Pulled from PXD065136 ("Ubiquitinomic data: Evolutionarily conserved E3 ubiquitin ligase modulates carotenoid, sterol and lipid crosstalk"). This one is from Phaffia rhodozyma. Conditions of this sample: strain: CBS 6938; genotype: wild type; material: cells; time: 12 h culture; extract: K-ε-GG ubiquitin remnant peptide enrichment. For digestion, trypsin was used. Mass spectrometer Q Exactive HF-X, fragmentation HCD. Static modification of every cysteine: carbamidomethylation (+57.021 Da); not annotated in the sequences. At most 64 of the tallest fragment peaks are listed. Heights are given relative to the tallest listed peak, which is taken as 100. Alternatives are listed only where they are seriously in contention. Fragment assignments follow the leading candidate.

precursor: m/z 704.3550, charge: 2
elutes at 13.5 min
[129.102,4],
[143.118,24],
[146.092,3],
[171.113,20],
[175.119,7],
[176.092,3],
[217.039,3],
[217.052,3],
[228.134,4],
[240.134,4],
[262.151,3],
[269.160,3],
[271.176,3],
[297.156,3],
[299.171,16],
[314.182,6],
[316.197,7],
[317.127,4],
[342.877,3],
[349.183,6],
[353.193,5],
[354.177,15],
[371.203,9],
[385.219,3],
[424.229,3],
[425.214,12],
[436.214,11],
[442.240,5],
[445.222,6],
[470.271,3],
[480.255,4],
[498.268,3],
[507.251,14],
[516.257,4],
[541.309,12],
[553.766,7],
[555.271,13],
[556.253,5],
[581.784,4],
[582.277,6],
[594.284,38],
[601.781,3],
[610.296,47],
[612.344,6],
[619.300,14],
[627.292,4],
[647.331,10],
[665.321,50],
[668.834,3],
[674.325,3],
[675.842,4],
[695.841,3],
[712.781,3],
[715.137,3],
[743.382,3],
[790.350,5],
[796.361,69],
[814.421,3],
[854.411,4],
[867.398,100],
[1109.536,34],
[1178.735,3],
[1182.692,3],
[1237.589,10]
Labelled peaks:
* 143.118 = a2
* 171.113 = b2
* 175.119 = y1
* 228.134 = internal-VQ
* 262.151 = y2
* 271.176 = a3
* 299.171 = b3
* 314.182 = internal-K(+114.04)A
* 349.183 = y3
* 371.203 = internal-QK(+114.04)
* 436.214 = y4
* 442.240 = internal-QK(+114.04)A
* 445.222 = internal-K(+114.04)AM
* 470.271 = internal-VQK(+114.04)
* 507.251 = y5
* 516.257 = internal-K(+114.04)AMA
* 541.309 = b4
* 555.271 = y10 2+
* 594.284 = y6
* 610.296 = y11-H2O 2+
* 612.344 = b5
* 619.300 = y11 2+
* 665.321 = y7
* 668.834 = y12 2+
* 695.841 = precursor-NH3 2+
* 743.382 = b6
* 796.361 = y8
* 814.421 = b7
* 867.398 = y9
* 1109.536 = y10
* 1237.589 = y11
Potential peptides: {"AVQK(+114.04)AMASASSSR": 0.99}
Modifications: a diglycine remnant of ubiquitin on K4
Elemental formula: C55H98N20O21S
Calculated mass: 1406.6936 Da
Bond coverage: 12 of 12
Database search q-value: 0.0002
Protein: non-chaperonin molecular chaperone ATPase (A0A0F7ST05)
Protein positions: 605-617
Organism: Phaffia rhodozyma
Order not shown by the fragments: none